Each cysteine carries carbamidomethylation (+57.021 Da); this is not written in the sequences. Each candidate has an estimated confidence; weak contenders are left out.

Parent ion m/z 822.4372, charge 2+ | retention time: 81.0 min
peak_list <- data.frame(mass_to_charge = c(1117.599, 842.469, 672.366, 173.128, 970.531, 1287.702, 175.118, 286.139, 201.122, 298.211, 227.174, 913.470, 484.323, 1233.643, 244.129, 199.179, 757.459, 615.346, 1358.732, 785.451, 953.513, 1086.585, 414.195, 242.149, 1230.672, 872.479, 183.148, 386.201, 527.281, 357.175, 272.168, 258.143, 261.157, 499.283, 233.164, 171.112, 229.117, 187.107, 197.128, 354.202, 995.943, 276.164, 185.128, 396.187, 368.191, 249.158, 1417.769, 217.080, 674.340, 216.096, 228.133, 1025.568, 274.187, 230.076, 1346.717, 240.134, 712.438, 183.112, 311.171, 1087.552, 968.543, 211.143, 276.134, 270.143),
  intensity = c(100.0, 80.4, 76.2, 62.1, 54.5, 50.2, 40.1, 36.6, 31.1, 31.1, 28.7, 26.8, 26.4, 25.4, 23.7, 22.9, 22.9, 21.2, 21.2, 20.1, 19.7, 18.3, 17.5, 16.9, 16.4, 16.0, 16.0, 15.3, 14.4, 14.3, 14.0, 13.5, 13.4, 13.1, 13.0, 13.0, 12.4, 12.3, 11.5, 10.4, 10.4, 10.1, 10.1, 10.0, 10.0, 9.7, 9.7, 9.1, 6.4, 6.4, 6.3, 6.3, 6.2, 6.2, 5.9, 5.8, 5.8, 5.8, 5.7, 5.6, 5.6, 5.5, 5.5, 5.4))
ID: DGLAGLFQGLGPELTR (90%)
PTMs: none; Molecular formula: C73H118N20O23; Calculated monoisotopic mass: 1642.8679 Da; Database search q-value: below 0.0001; From protein: Mitochondrial carrier (PTTT1_LOCUS34699, A0A8J9T0Q0); Location: 278-293; Precursor neutral mass: 1642.860 Da; Residues whose order the peaks leave open: D1-L3, P12-L14
Assignments:
171.11 → internal GL
175.12 → y1
185.13 → internal LA
228.13 → internal GLG
233.16 → internal LF-CO
242.15 → internal GLA
258.14 → a3
261.16 → internal LF
276.13 → internal FQ
276.16 → y2
286.14 → b3
357.18 → b4
386.20 → a5
396.19 → b5-H2O
414.20 → b5
499.28 → a6
527.28 → b6
615.35 → y5
672.37 → y6
674.34 → b7
785.45 → y7
842.47 → y8
953.51 → y9-NH3
970.53 → y9
1117.60 → y10
1230.67 → y11
1287.70 → y12
1358.73 → y13

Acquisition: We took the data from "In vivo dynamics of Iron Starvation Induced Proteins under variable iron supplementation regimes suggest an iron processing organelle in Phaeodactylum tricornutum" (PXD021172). The origin of the sample is Phaeodactylum tricornutum. Sample details: material: cells. Peptides were generated by digestion with trypsin. Mass spectrometer: Q Exactive Plus.